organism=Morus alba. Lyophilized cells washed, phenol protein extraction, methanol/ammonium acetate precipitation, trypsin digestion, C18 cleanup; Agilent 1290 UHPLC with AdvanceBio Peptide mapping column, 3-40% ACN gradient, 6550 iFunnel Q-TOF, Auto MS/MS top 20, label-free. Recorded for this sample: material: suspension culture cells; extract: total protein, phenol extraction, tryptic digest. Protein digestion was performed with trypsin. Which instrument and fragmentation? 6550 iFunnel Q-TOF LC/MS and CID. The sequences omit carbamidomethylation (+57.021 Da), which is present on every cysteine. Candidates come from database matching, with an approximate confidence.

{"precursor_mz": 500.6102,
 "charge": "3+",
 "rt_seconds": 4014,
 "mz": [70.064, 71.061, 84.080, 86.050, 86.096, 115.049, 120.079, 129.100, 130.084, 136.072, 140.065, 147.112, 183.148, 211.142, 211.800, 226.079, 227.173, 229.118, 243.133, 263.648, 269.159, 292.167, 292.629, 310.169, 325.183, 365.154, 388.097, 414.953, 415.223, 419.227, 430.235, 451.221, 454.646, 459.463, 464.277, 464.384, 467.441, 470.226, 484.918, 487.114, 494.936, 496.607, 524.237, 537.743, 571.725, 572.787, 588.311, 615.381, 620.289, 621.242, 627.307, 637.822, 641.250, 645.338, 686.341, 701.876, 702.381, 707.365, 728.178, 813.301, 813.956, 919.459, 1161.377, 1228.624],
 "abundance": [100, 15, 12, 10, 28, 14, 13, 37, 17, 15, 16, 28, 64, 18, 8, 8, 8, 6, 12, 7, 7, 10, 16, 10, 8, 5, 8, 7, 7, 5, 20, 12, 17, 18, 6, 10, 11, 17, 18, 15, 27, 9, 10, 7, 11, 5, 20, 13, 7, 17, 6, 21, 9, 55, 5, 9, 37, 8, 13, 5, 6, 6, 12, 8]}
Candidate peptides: {"PINLQNRPAWYK": 0.75}
Neutral mass: 1498.809 Da
Annotation:
70.06,imm P
183.15,a2
645.34,y10(2+)
129.10,y1-H2O
86.10,imm L/I
147.11,y1
494.94,parent-NH3(3+)
588.31,y9(2+)
211.14,b2
130.08,y1-NH3
136.07,imm Y
84.08,imm K-NH3
310.17,y2
701.88,y11(2+)
325.18,b3